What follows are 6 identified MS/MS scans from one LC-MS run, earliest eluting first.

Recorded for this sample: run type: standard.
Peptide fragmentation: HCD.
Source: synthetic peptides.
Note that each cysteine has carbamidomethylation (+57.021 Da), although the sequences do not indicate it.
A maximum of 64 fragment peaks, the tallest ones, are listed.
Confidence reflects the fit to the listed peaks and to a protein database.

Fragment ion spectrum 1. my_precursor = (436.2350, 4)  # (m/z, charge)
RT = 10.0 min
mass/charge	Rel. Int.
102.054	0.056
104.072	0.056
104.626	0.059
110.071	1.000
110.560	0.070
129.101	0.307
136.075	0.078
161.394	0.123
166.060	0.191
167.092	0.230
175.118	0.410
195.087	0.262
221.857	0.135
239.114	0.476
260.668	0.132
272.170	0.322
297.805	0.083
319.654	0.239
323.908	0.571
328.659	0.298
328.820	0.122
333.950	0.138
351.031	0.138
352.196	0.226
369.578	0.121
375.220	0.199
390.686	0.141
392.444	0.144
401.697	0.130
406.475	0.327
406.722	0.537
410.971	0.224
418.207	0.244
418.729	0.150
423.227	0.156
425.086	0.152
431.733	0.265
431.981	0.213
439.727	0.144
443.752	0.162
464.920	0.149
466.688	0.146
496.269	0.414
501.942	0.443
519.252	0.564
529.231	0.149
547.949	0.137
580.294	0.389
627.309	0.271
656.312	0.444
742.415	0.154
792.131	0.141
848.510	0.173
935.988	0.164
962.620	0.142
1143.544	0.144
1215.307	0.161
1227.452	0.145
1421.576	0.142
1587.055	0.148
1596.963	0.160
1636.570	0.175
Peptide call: THLIRHQTVHTNER
Est. probability: 0.99
Fragment assignments:
110.071,immonium H
519.252,y4
239.114,b2
656.312,y5
501.942,y12^3
175.118,y1
328.659,y5^2
431.733,parent-H2O^4
418.207,y3
319.654,y5-H2O^2
352.196,b3
410.971,y13^4
431.981,parent-NH3^4
443.752,b7^2
102.054,immonium E

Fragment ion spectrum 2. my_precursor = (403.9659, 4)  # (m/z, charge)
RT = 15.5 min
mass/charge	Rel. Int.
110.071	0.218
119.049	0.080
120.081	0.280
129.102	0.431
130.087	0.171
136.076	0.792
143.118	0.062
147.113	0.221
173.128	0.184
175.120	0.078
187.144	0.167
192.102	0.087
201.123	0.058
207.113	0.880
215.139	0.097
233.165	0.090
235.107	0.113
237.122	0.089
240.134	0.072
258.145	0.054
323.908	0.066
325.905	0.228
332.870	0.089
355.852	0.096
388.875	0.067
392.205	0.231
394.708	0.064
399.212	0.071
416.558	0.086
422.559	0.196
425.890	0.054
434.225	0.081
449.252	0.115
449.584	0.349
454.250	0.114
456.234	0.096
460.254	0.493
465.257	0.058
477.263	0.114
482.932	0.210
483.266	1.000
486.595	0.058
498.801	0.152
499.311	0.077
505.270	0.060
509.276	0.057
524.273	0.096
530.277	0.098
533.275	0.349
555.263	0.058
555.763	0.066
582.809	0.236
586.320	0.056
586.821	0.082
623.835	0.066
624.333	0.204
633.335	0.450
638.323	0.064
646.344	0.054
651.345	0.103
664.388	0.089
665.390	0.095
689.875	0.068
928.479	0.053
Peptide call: SFLTVHQKTHTGEK
Est. probability: 0.99
Fragment assignments:
207.113,a2
460.254,y12^3
633.335,y11^2
129.102,y1-H2O
533.275,y9^2
120.081,immonium F
582.809,y10^2
392.205,y7-NH3^2
147.113,y1
110.071,immonium H
624.333,y11-H2O^2
422.559,y11^3
173.128,int. TV-CO
130.087,y1-NH3
187.144,int. LT-CO
235.107,b2
215.139,int. LT
456.234,y8-NH3^2
355.852,y9^3
524.273,y9-H2O^2
434.225,y4
689.875,y12^2
388.875,y10^3
201.123,int. TV
509.276,y13^3
258.145,y2-H2O
928.479,y8

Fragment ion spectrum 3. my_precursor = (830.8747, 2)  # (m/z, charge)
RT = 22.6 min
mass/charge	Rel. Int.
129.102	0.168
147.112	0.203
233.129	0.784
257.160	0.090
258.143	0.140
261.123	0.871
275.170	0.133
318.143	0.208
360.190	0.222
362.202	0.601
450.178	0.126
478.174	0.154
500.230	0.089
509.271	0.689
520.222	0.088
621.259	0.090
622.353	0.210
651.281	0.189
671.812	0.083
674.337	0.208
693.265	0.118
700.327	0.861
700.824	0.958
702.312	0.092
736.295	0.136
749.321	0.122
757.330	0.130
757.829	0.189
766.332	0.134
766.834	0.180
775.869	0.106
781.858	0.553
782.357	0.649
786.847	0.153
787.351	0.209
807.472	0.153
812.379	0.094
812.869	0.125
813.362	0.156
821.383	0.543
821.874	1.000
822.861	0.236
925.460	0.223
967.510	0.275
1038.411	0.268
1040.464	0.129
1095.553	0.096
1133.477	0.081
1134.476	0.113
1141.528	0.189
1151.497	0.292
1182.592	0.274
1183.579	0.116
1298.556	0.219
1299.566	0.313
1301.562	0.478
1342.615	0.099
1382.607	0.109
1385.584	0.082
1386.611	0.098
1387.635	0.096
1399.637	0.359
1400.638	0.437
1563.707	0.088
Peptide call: PYVCTDCGKAFSQK
Est. probability: 0.99
Fragment assignments:
821.874,parent-H2O^2
700.824,y12^2
261.123,b2
233.129,a2
509.271,y4
782.357,y13^2
362.202,y3
1301.562,y11
1400.638,y12
1299.566,b11
925.460,y8
360.190,b3
147.112,y1
757.829,b13^2
1141.528,y10
651.281,y11^2
129.102,y1-H2O
258.143,y2-NH3
736.295,b6
275.170,y2
1040.464,y9
749.321,b13-NH3^2
1134.476,b10-H2O
1382.607,y12-H2O
257.160,y2-H2O
621.259,b5
520.222,b4
1563.707,y13

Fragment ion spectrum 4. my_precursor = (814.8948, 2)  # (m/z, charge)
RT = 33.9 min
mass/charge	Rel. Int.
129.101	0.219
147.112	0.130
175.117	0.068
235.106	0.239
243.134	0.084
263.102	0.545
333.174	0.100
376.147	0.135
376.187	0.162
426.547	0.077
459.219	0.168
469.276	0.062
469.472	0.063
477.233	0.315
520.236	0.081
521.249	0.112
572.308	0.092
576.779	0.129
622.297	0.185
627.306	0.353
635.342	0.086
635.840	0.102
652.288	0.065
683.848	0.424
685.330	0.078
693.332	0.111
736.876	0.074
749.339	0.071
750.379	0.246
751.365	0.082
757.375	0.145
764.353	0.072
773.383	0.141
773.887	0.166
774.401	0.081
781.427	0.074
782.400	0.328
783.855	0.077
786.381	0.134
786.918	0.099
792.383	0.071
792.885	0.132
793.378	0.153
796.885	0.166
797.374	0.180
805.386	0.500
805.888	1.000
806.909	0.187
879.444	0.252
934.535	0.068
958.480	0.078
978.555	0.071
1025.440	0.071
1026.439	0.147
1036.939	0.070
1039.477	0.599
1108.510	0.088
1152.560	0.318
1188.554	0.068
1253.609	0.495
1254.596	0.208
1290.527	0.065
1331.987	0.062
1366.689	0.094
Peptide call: DFLTLCEKTSTGEK
Est. probability: 0.99
Fragment assignments:
805.888,parent-H2O^2
1039.477,y9
263.102,b2
1253.609,y11
683.848,y12^2
627.306,y11^2
1152.560,y10
477.233,b4
879.444,y8
235.106,a2
129.101,y1-H2O
622.297,y6
459.219,b4-H2O
376.187,b3
757.375,y13^2
147.112,y1
576.779,y10^2
521.249,y5
333.174,y3
1366.689,y12
572.308,b5-H2O
520.236,y9^2

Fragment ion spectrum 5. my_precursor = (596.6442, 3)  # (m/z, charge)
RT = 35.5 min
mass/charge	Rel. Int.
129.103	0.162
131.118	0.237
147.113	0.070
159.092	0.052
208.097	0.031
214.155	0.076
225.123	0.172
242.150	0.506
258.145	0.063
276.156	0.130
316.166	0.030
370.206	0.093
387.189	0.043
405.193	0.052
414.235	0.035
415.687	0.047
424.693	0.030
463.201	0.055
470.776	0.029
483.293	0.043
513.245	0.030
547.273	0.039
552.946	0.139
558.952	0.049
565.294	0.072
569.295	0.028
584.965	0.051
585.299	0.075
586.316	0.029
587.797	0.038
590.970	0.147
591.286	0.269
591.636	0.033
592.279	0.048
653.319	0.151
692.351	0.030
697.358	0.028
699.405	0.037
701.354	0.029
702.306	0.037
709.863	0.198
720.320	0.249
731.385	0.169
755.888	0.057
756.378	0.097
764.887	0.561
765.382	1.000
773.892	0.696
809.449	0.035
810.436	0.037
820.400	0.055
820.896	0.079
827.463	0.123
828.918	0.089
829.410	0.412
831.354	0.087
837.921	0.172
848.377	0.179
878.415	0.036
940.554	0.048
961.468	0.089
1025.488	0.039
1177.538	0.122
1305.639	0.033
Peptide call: LQQLKSELQEWEEK
Est. probability: 0.99
Fragment assignments:
765.382,y12-NH3^2
773.892,y12^2
764.887,y12-H2O^2
242.150,b2
829.410,y13-NH3^2
720.320,y5
709.863,y11^2
848.377,y6
225.123,b2-NH3
837.921,y13^2
129.103,y1-H2O
653.319,y10^2
590.970,parent-NH3^3
276.156,y2
827.463,b7
1177.538,y9
370.206,b3
828.918,y13-H2O^2
961.468,y7
831.354,y6-NH3
214.155,a2
147.113,y1
258.145,y2-H2O
159.092,immonium W
558.952,y13^3
940.554,b8
415.687,y6-H2O^2
387.189,y3-H2O
483.293,b4
810.436,b7-NH3
702.306,y5-H2O
809.449,b7-H2O
414.235,b7^2
1305.639,y10
424.693,y6^2
470.776,b8^2
701.354,y11-NH3^2

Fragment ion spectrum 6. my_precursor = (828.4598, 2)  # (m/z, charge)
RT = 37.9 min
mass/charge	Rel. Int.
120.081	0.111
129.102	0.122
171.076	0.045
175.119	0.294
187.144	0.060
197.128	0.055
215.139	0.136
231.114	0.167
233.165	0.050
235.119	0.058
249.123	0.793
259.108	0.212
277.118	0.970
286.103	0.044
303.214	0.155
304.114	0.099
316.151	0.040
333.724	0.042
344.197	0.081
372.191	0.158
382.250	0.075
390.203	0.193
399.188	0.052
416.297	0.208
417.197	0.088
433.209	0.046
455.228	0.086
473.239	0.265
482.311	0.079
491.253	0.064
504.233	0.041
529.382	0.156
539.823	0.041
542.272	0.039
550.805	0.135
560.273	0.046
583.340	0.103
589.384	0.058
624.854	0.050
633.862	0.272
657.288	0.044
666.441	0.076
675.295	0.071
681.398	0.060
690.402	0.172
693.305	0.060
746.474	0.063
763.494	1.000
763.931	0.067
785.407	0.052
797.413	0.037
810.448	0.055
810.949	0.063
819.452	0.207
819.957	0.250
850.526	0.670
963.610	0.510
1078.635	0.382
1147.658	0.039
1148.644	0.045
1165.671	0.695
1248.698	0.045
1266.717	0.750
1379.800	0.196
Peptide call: EFLTSDLSPHLLKR
Est. probability: 0.99
Fragment assignments:
763.494,y6
277.118,b2
249.123,a2
1266.717,y11
1165.671,y10
850.526,y7
963.610,y8
1078.635,y9
175.119,y1
633.862,y11^2
473.239,b4-H2O
819.957,parent-H2O^2+i
259.108,b2-H2O
416.297,y3
819.452,parent-H2O^2
1379.800,y12
390.203,b3
690.402,y12^2
372.191,b3-H2O
529.382,y4
303.214,y2
215.139,int. LT
120.081,immonium F
583.340,y10^2
304.114,int. TSD
417.197,int. LTSD
482.311,y8^2
666.441,y5
675.295,b6-H2O
763.931,y13^2
491.253,b4
746.474,y6-NH3
681.398,y12-H2O^2
187.144,int. LT-CO
693.305,b6
235.119,int. PH
589.384,int. PHLLK
197.128,int. LT-H2O
624.854,y11-H2O^2
560.273,b5-H2O
1148.644,y10-NH3
1248.698,y11-H2O
286.103,int. TSD-H2O
539.823,y9^2
316.151,int. SDL
1147.658,y10-H2O